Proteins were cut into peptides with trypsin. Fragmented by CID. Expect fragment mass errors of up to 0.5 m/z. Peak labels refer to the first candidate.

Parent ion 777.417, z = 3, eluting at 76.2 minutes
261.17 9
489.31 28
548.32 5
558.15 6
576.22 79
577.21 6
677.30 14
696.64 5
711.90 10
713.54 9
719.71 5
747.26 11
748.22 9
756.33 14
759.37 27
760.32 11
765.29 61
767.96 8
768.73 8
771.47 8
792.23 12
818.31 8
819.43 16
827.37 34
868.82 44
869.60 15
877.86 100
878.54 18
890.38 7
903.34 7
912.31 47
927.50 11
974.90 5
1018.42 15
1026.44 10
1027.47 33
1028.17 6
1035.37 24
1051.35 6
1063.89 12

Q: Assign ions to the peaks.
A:
261.17: y3
489.31: y5
548.32: a5
576.22: y6
577.21: y6 13C
677.30: y7
711.90: b13-H2O^2
756.33: b14^2
771.47: parent-H2O^3
792.23: b15^2 or y16-H2O^2
818.31: b16-H2O^2
819.43: y9
827.37: b16^2
868.82: b17-H2O^2 or y18-H2O^2
877.86: y18^2 or b17^2
890.38: y10
912.31: b18-H2O^2
927.50: y19^2
1027.47: y21^2
1063.89: b21^2 or b10

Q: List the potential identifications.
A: LYSLVPGFSVYTIAAATSDLGGK, probability 0.99

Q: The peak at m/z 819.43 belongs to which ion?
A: The identity of the m/z 819.43 peak is y9: the last 9 residues (AATSDLGGK), charge 1+.